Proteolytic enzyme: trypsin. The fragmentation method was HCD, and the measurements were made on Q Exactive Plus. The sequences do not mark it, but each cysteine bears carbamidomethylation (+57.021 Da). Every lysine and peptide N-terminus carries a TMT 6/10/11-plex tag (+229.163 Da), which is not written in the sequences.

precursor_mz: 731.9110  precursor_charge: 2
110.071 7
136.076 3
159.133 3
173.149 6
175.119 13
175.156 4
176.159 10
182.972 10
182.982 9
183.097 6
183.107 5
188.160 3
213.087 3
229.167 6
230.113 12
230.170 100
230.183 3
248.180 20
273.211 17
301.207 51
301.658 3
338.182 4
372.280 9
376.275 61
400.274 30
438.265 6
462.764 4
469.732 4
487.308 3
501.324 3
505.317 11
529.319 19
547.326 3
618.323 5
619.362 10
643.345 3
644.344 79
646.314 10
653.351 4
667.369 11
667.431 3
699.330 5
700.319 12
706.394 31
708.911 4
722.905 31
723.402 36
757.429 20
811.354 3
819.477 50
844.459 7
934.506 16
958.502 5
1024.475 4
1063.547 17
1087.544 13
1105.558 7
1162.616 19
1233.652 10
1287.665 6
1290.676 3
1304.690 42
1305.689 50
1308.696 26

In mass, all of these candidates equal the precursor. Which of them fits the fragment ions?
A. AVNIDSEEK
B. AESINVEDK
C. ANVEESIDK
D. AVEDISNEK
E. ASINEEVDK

Candidate D: AVEDISNEK.

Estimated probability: 99%
Identified fragments: 230.170: cleaved tag, 273.211: a1, 301.207: b1, 372.280: a2, 376.275: y1, 400.274: b2, 487.308: y2-H2O, 501.324: a3, 505.317: y2, 529.319: b3, 619.362: y3, 644.344: b4, 706.394: y4, 722.905: precursor-H2O++, 723.402: precursor-NH3++, 757.429: b5, 819.477: y5, 844.459: b6, 934.506: y6, 958.502: b7, 1063.547: y7, 1087.544: b8, 1162.616: y8